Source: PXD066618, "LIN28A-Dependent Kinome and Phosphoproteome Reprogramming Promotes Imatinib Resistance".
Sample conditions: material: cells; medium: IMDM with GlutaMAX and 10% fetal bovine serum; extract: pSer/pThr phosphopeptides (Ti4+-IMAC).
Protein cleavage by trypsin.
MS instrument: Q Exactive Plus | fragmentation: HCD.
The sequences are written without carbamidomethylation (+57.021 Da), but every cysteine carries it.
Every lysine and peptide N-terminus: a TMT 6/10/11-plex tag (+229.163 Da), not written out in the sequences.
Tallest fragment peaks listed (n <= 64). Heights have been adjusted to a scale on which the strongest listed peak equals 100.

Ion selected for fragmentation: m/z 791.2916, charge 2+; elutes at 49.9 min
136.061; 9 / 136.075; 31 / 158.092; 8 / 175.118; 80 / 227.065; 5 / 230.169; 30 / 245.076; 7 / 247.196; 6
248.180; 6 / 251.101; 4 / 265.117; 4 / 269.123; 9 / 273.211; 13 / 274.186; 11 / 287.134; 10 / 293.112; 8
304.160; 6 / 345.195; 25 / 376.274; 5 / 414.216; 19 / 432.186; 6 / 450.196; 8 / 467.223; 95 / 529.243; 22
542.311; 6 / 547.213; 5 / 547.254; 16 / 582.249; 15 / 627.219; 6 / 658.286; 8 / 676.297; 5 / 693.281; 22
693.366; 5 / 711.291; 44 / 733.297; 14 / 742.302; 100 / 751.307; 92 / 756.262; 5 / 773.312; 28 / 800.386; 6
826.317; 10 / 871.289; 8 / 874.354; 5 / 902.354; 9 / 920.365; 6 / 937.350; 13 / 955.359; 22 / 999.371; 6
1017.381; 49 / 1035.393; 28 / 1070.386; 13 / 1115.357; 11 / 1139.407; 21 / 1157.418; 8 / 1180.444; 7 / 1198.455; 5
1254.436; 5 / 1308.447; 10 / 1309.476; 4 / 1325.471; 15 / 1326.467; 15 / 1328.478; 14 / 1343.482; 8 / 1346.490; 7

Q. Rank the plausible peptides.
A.
1) DS[Phospho]DEDEDYER [0.99]

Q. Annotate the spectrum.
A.
y1: 175.118
y2: 304.160
y3: 467.223
y4: 582.249
y5: 711.291
y6: 826.317
y7: 955.359
y8: 1070.386
b1: 345.195
b3: 627.219
b4: 756.262
b5: 871.289
b7: 1115.357
y1-17: 158.092
y2-17: 287.134
y3-17: 450.196
y5-18: 693.281
y7-18: 937.350
y9-98: 1139.407
b2-98: 414.216
b3-98: 529.243
b4-98: 658.286
b5-98: 773.312
b6-98: 902.354
b7-98: 1017.381
b8-98: 1180.444
b9-98: 1309.476
precursor-98^2+: 742.302
int. DE-18: 227.065
int. DE: 245.076
int. YE-28: 265.117
int. YE: 293.112
imm Y: 136.075
cleaved tag: 230.169

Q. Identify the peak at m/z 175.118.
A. m/z 175.118 is y1: the last residue (R), charge 1+.

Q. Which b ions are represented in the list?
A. b1, b3, b4, b5 and b7.